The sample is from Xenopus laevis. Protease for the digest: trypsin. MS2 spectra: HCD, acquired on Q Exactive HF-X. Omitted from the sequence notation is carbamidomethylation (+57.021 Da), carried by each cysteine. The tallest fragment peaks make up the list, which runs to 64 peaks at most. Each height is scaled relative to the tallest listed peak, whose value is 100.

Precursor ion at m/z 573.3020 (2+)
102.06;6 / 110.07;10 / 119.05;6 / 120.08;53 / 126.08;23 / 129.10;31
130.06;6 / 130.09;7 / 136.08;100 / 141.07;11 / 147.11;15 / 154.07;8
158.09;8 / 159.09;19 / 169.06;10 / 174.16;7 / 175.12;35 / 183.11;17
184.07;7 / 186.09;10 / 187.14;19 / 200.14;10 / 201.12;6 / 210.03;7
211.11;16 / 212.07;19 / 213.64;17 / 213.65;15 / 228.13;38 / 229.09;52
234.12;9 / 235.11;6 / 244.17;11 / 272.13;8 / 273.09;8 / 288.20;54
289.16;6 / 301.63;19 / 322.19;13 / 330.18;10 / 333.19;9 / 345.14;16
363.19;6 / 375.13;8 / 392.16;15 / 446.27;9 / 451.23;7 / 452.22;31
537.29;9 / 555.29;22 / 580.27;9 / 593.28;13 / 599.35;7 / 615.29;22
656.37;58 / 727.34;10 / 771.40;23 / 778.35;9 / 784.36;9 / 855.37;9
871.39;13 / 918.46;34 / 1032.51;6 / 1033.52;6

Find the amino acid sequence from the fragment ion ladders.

The neutral mass calculated from the precursor m/z 573.3020 and charge 2+ is 1144.589 Da.

Reading the y ions from the C-terminus, with water plus a proton (19.018) as the start:
y1 175.12: +156.10 = R
y2 288.20: +113.08 = L/I
y? 599.35: +311.15 = a gap that this step does not resolve
y? 656.37: +57.02 = G
y? 771.40: +115.03 = D
y? 918.46: +147.06 = F
y? 1032.51: +114.05 = N
The gap from the last y ion to the whole peptide (MH+) is 113.09, which corresponds to L/I

Result: LNFDG{311.15}LR, incomplete where a mass is shown. L stands for leucine or isoleucine, which have the same mass.

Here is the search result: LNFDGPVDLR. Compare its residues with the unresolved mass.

311.15 = PVD (calculated 311.148)
Peptide mass: 1144.588 Da (calculated).

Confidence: 99%
Ions assigned: {"y1": 175.12, "y2": 288.20, "y5": 599.35, "y6": 656.37, "y7": 771.40, "y8": 918.46, "y9": 1032.51, "b2": 228.13, "y1-NH3": 158.09, "b2-NH3": 211.11, "a2": 200.14, "Imm-F": 120.08, "y9 iso1": 1033.52}